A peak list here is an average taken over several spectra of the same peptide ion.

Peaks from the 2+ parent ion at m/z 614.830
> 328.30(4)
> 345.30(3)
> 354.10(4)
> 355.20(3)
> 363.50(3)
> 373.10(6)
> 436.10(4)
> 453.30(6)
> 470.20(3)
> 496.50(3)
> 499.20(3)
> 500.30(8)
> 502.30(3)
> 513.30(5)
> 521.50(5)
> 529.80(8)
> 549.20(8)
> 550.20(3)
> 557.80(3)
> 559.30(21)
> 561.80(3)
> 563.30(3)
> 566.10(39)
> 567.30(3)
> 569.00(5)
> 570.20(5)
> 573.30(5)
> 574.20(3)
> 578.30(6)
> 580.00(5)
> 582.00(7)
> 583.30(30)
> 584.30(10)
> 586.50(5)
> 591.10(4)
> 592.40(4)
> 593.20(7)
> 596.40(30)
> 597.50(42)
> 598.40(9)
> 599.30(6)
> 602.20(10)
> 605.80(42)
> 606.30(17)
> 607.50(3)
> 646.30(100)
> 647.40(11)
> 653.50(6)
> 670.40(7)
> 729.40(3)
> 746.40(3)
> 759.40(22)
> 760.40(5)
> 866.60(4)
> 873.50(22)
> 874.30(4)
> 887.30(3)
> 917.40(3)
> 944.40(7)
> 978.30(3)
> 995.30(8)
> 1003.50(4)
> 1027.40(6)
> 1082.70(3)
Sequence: GLNANISPVESK, secure
PTMs: none
Molecular formula: C52H89N15O19
Share of listed intensity explained: 47%
Source protein: t-SNARE affecting a late Golgi compartment protein 2 (tlg2, Q9P6P1)
Residues: 168-179
Order taken from the database: G1-L2, P8-V9, E10-K12
Assigned peaks:
> 328.30(4) "none"
> 345.30(3) "none"
> 354.10(4) "none"
> 355.20(3) "none"
> 363.50(3) "none"
> 373.10(6) "none"
> 436.10(4) "none"
> 453.30(6) "none"
> 470.20(3) "b5"
> 496.50(3) "none"
> 499.20(3) "none"
> 500.30(8) "none"
> 502.30(3) "none"
> 513.30(5) "none"
> 521.50(5) "none"
> 529.80(8) "y10++"
> 549.20(8) "none"
> 550.20(3) "none"
> 557.80(3) "none"
> 559.30(21) "y5"
> 561.80(3) "none"
> 563.30(3) "none"
> 566.10(39) "none"
> 567.30(3) "none"
> 569.00(5) "none"
> 570.20(5) "none"
> 573.30(5) "none"
> 574.20(3) "none"
> 578.30(6) "none"
> 580.00(5) "none"
> 582.00(7) "none"
> 583.30(30) "b6"
> 584.30(10) "b6 M+1"
> 586.50(5) "none"
> 591.10(4) "none"
> 592.40(4) "none"
> 593.20(7) "none"
> 596.40(30) "none"
> 597.50(42) "none"
> 598.40(9) "none"
> 599.30(6) "none"
> 602.20(10) "none"
> 605.80(42) "prec-H2O++"
> 606.30(17) "none"
> 607.50(3) "none"
> 646.30(100) "y6"
> 647.40(11) "y6 M+1"
> 653.50(6) "none"
> 670.40(7) "b7"
> 729.40(3) "none"
> 746.40(3) "none"
> 759.40(22) "y7"
> 760.40(5) "y7 M+1"
> 866.60(4) "b9"
> 873.50(22) "y8"
> 874.30(4) "none"
> 887.30(3) "none"
> 917.40(3) "none"
> 944.40(7) "y9"
> 978.30(3) "none"
> 995.30(8) "none"
> 1003.50(4) "none"
> 1027.40(6) "none"
> 1082.70(3) "none"

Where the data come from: The sample material stems from Schizosaccharomyces pombe. Ions fragmented via CID. Low-resolution MS/MS; allow 0.5 m/z on fragment masses.